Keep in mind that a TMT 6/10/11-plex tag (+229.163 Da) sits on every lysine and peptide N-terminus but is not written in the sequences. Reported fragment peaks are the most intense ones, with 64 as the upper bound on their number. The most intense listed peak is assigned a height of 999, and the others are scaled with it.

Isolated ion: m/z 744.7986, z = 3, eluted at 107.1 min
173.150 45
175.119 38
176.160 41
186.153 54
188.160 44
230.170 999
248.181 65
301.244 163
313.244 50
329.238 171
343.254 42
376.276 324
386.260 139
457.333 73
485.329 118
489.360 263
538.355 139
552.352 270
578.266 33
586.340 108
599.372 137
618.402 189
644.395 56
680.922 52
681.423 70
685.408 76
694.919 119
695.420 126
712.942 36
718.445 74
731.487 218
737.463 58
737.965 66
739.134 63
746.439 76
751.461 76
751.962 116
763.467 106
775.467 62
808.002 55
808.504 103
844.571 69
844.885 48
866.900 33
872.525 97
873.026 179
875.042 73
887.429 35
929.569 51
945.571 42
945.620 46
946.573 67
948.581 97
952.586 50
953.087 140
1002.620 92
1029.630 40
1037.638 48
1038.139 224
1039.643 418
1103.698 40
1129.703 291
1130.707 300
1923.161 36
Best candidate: VGVNFKPSTILELK
P(correct): 90%
Modifications: only the fixed ones
Theoretical neutral mass: 2231.3862 Da
Precursor error: -5.5 ppm
Intensity explained: 66%
Cleavages seen: 12 of 13
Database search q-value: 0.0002
Observed mass: 2231.374 Da
Stretches of unproven order: P7-S8
Matched peaks:
y1: 376.276
y2: 489.360
y3: 618.402
y4: 731.487
y5: 844.571
y6: 945.620
y8: 1129.703
y13²⁺: 952.586
b1: 329.238
b2: 386.260
b3: 485.329
b4: 599.372
b5: 746.439
b6: 1103.698
b6²⁺: 552.352
b8²⁺: 644.395
b9²⁺: 694.919
b10²⁺: 751.461
b11²⁺: 808.002
b12²⁺: 872.525
a1: 301.244
a3: 457.333
a5: 718.445
parent-NH3³⁺: 739.134
tag ion: 230.170
b9²⁺ M+1: 695.420
b10²⁺ M+1: 751.962
b11²⁺ M+1: 808.504
b12²⁺ M+1: 873.026
y8 M+1: 1130.707

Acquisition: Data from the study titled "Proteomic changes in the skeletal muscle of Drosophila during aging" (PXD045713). This sample is of Drosophila melanogaster origin. Digest: trypsin. Which instrument and fragmentation? Orbitrap Fusion and HCD.